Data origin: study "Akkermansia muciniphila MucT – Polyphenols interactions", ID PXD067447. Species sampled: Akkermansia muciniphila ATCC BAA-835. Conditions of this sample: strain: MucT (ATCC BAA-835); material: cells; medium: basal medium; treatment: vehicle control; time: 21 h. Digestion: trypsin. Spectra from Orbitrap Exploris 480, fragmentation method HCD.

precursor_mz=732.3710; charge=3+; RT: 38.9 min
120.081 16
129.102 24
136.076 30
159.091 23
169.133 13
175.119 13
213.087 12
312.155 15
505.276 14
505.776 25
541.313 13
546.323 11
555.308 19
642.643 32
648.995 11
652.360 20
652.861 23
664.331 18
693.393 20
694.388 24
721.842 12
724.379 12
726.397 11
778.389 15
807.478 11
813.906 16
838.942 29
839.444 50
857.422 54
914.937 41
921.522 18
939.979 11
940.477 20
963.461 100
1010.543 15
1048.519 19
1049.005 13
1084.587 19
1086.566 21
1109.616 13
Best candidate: VGLPDSAIDRFPFEFSGGQR
Estimated probability: 90%
Modified residues: none | Calculated monoisotopic mass: 2194.0807 Da | Matched intensity: 41% | Bonds covered: 9 of 19 | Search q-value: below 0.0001 | From protein: Oligopeptide/dipeptide ABC transporter, ATPase subunit (Amuc_1851, B2UN54) | Protein's organism: Akkermansia muciniphila | Observed mass: 2194.091 Da | Order not shown by the fragments: G2-L3, R10-Q19
Fragment ions: 963.46 = y17++ | 857.42 = y15++ | 914.94 = y16++ | 642.64 = y17+++ | 129.10 = a2 | 1048.52 = y19++ | 664.33 = y11++ | 120.08 = imm F | 813.91 = y14++ | 778.39 = y13++ | 175.12 = y1 | 721.84 = y12++